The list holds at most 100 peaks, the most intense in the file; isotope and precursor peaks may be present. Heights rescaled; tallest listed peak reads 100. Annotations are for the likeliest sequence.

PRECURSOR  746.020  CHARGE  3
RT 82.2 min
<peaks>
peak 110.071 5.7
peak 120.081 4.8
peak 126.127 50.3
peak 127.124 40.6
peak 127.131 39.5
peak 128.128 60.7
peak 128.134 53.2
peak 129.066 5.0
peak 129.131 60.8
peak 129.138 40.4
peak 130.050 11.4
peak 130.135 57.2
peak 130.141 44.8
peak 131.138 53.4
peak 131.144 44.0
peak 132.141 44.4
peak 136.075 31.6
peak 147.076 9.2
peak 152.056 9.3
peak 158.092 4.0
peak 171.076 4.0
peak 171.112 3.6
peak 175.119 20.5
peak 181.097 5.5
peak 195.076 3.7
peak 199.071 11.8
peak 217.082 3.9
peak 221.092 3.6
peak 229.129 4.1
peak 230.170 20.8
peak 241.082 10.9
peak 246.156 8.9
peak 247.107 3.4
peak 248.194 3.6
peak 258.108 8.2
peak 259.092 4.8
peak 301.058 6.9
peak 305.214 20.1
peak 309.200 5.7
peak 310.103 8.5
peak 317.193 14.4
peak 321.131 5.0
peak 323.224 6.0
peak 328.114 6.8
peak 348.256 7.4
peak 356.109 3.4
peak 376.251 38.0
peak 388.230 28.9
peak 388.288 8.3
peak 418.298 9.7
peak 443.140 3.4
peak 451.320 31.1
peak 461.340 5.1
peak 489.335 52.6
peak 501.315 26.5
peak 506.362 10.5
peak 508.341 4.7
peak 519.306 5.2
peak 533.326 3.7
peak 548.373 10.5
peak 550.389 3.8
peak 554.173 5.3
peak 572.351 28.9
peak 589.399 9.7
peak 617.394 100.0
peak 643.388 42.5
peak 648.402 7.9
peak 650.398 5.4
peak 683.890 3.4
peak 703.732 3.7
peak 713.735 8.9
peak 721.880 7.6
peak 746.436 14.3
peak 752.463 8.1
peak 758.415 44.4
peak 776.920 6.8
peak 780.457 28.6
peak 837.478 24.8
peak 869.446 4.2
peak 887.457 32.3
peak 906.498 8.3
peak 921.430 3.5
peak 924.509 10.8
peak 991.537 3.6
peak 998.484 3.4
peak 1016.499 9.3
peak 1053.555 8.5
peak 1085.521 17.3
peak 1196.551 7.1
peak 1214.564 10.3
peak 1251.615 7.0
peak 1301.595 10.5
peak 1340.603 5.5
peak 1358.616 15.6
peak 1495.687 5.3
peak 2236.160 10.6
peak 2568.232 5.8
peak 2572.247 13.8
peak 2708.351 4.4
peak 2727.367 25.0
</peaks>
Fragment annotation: 175.119: y1+ +R, 246.156: y2+ +A, 317.193: y3+ +A, 388.230: y4+ +A, 501.315: y5+ +L, 572.351: y6+ +A, 643.388: y7+ +A, 758.415: y8+ +D, 887.457: y9+ +E, 1016.499: y10+ +E, 376.251: b1+ +(+304.21)-A, 489.335: b2+ +L, 617.394: b3+ +Q, 780.457: b4+ +Y, 837.478: b5+ +G, 924.509: b6+ +S, 1053.555: b7+ +E, 158.092: y1-NH3+, 229.129: y2-NH3+, 869.446: y9-H2O+, 998.484: y10-H2O+, 1085.521: y11-H3PO4+, 1214.564: y12-H3PO4+, 1301.595: y13-H3PO4+, 1358.616: y14-H3PO4+, 906.498: b6-H2O+, 1251.615: b9-H3PO4+, 1495.687: b11-H3PO4+, 348.256: a1+, 461.340: a2+, 589.399: a3+, 752.463: a4+, 199.071: internal SE-H2O, 217.082: internal SE, 221.092: internal YG, 241.082: internal EE-H2O, 258.108: internal DAA, 259.092: internal EE, 136.075: imm Y, 305.214: cleaved tag, 126.127: reporter, 127.124: reporter, 127.131: reporter, 128.128: reporter, 128.134: reporter, 129.131: reporter, 129.138: reporter, 130.135: reporter, 130.141: reporter, 131.138: reporter, 131.144: reporter, 132.141: reporter
Call: (+304.21)-ALQYGSES(+79.97)EEDAALAAAR
How sure: 99%
Not ruled out: none in contention
Modified residues: a TMTpro tag on the N-terminus and phosphorylation on S8
Chemical formula: C85[13C]7H148N23[15N]2O37P
Monoisotopic mass: 2235.0381 Da
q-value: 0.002
Organism: Mus musculus
Specificity: one end was not made by the enzyme
Residues whose order the peaks leave open: none

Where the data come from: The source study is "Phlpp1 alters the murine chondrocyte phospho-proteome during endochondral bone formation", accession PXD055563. Source species: Mus musculus. The sample: material: chondrocytes; extract: phosphopeptide enriched (Fe-NTA); fraction: 10. The proteins underwent trypsin digestion. MS used: Orbitrap Fusion Lumos.